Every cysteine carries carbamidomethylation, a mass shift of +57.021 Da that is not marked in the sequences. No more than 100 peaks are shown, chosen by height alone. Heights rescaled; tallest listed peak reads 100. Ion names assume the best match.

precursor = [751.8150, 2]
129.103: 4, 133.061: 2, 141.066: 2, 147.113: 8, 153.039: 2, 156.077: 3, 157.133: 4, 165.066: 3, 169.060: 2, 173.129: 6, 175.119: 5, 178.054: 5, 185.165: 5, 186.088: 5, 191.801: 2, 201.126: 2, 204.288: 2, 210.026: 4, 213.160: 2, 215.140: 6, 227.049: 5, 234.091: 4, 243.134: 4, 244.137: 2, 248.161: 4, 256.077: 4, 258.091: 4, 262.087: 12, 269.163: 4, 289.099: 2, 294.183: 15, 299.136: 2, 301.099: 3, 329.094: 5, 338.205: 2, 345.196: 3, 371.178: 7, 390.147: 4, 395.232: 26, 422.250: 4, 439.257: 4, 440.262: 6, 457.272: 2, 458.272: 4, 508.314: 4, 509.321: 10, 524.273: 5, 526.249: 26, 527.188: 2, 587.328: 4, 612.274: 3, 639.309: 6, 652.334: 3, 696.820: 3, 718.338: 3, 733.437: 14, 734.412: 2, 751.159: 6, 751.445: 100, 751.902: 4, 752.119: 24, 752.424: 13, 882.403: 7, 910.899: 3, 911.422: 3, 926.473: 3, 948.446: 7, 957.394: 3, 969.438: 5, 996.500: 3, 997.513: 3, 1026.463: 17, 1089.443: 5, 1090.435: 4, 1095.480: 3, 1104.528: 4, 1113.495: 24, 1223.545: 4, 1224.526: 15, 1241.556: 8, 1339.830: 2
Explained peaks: 147.113 y1 +K | 248.161 y2 +T | 395.232 y3 +F | 524.273 y4 +E | 639.309 y5 +D | 882.403 y7 +GW | 969.438 y8 +S | 1026.463 y9 +G | 1113.495 y10 +S | 1241.556 y11 +Q | 262.087 b2 +TC | 390.147 b3 +Q | 129.103 y1-H2O | 1095.480 y10-H2O | 1223.545 y11-H2O | 1224.526 y11-NH3 | 612.274 y11-H2O++ | 234.091 a2
ID: TCQSGSGWDEFTK - almost certain
PTMs: only the fixed ones
Chemical formula: C63H91N17O24S
Calculated monoisotopic mass: 1501.6144 Da
Precursor error: +0.7 ppm
Intensity explained: 29%
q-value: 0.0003
Cleavage: one end was not made by the enzyme

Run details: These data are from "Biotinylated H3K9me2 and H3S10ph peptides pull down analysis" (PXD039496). Source species: Mus musculus. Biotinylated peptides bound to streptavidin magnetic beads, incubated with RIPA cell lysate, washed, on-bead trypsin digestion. Sample details: strain: EGFP-SSC cell line; material: spermatogonial stem cell lysate; time: 48 h differentiation co-culture; extract: biotin-streptavidin peptide pull-down, on-bead digest. Cleavage enzyme: trypsin. The peptides were measured on Orbitrap Fusion Lumos. Note that fragments of known charge are reported as if singly charged.